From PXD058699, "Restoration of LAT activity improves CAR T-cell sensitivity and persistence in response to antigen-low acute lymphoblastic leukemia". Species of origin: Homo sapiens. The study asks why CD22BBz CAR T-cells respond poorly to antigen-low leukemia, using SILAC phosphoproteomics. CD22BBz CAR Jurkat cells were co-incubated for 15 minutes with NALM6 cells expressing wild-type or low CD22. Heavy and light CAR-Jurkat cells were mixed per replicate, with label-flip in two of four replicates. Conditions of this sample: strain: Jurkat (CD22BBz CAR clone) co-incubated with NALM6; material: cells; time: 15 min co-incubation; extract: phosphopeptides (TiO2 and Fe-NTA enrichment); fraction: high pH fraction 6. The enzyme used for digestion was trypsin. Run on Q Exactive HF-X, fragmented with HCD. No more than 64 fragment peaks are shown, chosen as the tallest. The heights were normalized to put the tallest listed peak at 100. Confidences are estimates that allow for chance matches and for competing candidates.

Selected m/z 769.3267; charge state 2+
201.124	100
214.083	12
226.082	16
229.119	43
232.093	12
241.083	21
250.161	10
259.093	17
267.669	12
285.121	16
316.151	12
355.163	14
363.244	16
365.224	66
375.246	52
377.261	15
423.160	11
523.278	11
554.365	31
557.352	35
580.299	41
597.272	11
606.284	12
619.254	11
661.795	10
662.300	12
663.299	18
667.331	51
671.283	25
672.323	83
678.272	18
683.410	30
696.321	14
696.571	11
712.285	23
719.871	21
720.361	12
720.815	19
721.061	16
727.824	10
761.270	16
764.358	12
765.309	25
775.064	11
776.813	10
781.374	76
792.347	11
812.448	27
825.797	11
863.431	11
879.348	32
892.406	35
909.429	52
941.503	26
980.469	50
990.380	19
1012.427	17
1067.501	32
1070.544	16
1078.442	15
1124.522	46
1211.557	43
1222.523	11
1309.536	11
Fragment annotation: a2 201.124 | internal SGS-18 214.083 | b2 229.119 | internal SGS 232.093 | y2-98 250.161 | b3 316.151 | b4-18 355.163 | y3-98 363.244 | y4-98 523.278 | y5-98 580.299 | y12-98^2 606.284 | y6-98 667.331 | y5 678.272 | y6 765.309 | y7-98 781.374 | y7 879.348 | y8-98 909.429 | y9-98 980.469 | y8-17 990.380 | y10-98 1067.501 | y9 1078.442 | y11-98 1124.522 | y12-98 1211.557 | y12 1309.536
Putative peptide: DLSGSAQNSGC(+57.02)LS(+79.97)R(+6.02) (99%)
Precursor error: +3.5 ppm
Explained intensity: 48%
Bonds covered: 6 of 13
Protein match: Potassium voltage-gated channel subfamily KQT member 5 (KCNQ5, Q9NR82)
Residues: 665-678
Measured neutral mass: 1536.639 Da